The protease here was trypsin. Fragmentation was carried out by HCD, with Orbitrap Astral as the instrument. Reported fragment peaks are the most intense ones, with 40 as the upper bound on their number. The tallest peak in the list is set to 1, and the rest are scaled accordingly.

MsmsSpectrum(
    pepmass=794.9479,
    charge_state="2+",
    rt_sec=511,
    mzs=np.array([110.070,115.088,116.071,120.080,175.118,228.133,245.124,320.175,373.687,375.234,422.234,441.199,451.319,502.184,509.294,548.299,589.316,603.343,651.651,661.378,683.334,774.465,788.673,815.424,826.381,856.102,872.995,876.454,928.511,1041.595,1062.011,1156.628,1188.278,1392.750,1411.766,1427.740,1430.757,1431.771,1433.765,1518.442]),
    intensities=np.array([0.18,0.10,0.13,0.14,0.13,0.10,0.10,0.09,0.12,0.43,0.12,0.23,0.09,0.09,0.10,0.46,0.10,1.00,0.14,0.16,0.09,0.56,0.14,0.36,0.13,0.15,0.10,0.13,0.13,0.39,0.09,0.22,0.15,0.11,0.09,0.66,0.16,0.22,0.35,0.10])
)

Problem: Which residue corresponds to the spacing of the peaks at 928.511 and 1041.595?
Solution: The gap equals 113.084 and corresponds to leucine or isoleucine (L/I), which has a residue mass of 113.084.

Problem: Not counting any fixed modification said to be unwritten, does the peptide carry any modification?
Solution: Yes. Present: a TMTpro tag on the N-terminus.

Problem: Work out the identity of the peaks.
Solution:
* 175.118 = y1
* 245.124 = y2-NH3
* 375.234 = y3
* 441.199 = PDVE internal
* 548.299 = b2
* 603.343 = y5
* 661.378 = b3
* 774.465 = b4
* 815.424 = y7
* 928.511 = y8
* 1041.595 = y9
* 1156.628 = y10

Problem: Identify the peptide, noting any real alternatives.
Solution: {"[TMTpro]-QDIIPDVEISR": "99%"}

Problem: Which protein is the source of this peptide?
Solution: MAP kinase-activating death domain protein (MADD, Q8WXG6), residues 995 to 1005.

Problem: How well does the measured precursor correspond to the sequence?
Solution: Error in ppm: +1.2 (calculated m/z 794.9469).

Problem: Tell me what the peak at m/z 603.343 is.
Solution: The peak at m/z 603.343 is the ion y5, which here means the last 5 residues (VEISR), charge 1+.